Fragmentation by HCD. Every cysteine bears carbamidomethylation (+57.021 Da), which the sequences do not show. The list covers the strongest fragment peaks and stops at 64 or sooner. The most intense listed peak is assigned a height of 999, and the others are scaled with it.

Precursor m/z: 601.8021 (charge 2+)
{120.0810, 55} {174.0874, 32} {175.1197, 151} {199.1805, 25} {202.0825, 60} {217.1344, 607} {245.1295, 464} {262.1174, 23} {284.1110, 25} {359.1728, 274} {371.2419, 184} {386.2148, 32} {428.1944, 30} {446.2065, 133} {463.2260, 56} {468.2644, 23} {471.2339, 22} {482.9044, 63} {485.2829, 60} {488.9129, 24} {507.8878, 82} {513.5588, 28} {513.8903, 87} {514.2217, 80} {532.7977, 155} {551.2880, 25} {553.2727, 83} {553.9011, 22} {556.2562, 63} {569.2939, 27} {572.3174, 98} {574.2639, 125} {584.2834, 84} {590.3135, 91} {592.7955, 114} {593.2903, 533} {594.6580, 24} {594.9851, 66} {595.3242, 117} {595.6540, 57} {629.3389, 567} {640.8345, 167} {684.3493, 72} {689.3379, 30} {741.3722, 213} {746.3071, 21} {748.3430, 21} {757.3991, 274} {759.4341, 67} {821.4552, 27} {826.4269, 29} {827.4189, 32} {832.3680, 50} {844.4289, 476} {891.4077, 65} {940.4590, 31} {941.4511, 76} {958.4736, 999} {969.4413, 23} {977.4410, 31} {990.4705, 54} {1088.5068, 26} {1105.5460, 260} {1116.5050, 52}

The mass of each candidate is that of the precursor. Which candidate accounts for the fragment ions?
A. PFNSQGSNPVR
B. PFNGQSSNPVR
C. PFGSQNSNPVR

The answer is A.

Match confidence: confident, 99%
Ions assigned:
m/z 958.4736: y9
m/z 217.1344: a2
m/z 629.3389: y6
m/z 593.2903: prec-17^2
m/z 844.4289: y8
m/z 245.1295: b2
m/z 757.3991: y7
m/z 359.1728: b3
m/z 1105.5460: y10
m/z 371.2419: y3
m/z 175.1197: y1
m/z 446.2065: b4
m/z 574.2639: b5
m/z 592.7955: prec-18^2
m/z 572.3174: y5
m/z 553.2727: y10^2
m/z 941.4511: y9-17
m/z 556.2562: b5-18
m/z 202.0825: internal NS
m/z 485.2829: y4
m/z 120.0810: imm F
m/z 832.3680: b8
m/z 174.0874: internal NS-28
m/z 940.4590: y9-18
m/z 428.1944: b4-18
m/z 826.4269: y8-18
m/z 1088.5068: y10-17
m/z 262.1174: internal FN